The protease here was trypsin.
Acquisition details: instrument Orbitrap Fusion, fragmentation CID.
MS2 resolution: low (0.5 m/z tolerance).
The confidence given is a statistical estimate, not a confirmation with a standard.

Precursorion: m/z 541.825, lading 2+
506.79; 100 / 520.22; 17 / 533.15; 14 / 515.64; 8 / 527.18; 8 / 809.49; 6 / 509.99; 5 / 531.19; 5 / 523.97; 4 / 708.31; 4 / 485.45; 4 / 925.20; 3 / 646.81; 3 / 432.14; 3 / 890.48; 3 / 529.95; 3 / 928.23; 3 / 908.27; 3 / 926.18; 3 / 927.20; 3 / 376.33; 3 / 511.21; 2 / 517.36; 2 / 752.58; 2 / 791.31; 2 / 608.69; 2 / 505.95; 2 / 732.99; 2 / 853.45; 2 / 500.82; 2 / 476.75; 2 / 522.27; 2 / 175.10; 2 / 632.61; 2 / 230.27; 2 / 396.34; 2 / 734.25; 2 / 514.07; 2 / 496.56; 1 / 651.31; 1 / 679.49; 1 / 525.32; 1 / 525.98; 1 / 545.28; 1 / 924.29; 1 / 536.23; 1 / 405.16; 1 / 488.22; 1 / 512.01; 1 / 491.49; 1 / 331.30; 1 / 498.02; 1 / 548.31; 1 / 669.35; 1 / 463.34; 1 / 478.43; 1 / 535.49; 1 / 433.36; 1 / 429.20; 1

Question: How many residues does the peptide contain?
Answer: It contains 7 residues.

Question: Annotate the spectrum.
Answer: 432.14 = b2 | 708.31 = b4 | 809.49 = b5 | 908.27 = b6 | 520.22 = y4-H2O | 527.18 = b3-H2O | 791.31 = b5-H2O | 890.48 = b6-H2O | 517.36 = a3

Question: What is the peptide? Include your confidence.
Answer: [+229.1629]-TTLYTVR (0.99)

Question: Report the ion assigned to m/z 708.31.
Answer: The peak at m/z 708.31 is b4: the first 4 residues (TTLY), charge 1+.

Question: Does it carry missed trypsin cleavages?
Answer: There are none.